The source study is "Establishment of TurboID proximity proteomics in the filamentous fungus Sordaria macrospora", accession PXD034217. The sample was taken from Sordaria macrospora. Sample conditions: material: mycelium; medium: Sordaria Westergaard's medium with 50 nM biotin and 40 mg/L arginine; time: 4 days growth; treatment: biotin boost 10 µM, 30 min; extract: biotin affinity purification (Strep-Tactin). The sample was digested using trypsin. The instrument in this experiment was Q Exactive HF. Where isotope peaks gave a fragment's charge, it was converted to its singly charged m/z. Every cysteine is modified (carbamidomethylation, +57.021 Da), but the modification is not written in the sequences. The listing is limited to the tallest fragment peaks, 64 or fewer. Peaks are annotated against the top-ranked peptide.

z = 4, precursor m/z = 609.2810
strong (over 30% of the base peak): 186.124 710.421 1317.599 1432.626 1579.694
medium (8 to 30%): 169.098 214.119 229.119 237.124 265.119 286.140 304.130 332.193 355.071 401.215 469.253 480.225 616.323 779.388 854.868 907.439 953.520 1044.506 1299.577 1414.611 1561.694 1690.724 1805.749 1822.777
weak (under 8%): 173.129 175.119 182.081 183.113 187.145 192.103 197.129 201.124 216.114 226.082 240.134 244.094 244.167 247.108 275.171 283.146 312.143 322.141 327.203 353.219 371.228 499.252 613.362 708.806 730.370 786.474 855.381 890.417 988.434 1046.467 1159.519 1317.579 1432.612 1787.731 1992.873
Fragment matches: 186.124 a2 | 201.124 y2-17 | 214.119 b2 | 226.082 internal NE-18 | 229.119 internal LD | 244.094 internal NE | 275.171 y3 | 286.140 internal LDG | 327.203 b3 | 332.193 y4 | 469.253 y5 | 499.252 b5 | 616.323 y6 | 779.388 y7 | 854.868 y15(2+) | 890.417 y8-17 | 907.439 y8 | 988.434 y18-17(2+) | 1044.506 y9 | 1159.519 y10 | 1299.577 y12-18 | 1317.599 y12 | 1414.611 y13-18 | 1432.626 y13 | 1561.694 y14-18 | 1579.694 y14 | 1690.724 y15-18 | 1805.749 y16-17 | 1822.777 y16 | 1992.873 y18
Possible peptides:
1) NVLDGLNEFDGTDHQYFHGGAK - very high
PTMs: none
Elemental formula: C107H152N30O36
Precursor error: -1.5 ppm
Matched intensity: 60%
Backbone bonds with an ion: 17 of 21
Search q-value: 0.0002
Protein: 1,4-alpha-glucan-branching enzyme (SMACR_04163, A0A8S8ZS78)
Protein positions: 298-319
Species: Sordaria macrospora